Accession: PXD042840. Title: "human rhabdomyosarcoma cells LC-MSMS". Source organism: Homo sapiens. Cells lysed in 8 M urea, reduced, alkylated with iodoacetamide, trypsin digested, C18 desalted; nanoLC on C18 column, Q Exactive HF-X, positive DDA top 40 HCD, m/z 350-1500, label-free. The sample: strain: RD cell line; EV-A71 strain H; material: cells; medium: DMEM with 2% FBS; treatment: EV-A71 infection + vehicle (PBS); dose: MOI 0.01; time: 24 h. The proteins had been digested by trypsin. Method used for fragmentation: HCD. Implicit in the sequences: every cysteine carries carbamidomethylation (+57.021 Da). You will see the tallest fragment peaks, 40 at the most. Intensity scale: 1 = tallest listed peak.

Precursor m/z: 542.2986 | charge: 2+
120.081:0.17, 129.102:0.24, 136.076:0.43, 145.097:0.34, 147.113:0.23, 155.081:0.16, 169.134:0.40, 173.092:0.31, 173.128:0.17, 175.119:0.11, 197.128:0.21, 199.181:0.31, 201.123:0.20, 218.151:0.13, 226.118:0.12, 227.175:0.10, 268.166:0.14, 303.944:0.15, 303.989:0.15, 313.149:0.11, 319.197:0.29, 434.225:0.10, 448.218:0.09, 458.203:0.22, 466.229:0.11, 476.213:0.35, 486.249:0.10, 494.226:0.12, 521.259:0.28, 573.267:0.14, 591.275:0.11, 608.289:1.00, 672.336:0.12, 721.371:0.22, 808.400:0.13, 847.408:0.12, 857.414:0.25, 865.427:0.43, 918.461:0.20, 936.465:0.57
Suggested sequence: LLEEIHAMK
Chance of being right: 90%
Also possible: n/a
Mods: none
Elemental formula: C48H82N12O14S
Mass error: +3.0 ppm
Cleavages seen: 3 of 8
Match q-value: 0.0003
Protein: Serum response factor-binding protein 1 (SRFBP1, Q8NEF9)
Location: 58-66
Protein's organism: Homo sapiens
Order not fixed by the main ion series: E3-I5, H6-M8
Peak identities: 129.102 y_1-H2O; 147.113 y_1; 199.181 a_2; 227.175 b_2; 486.249 y_4; 857.414 y_7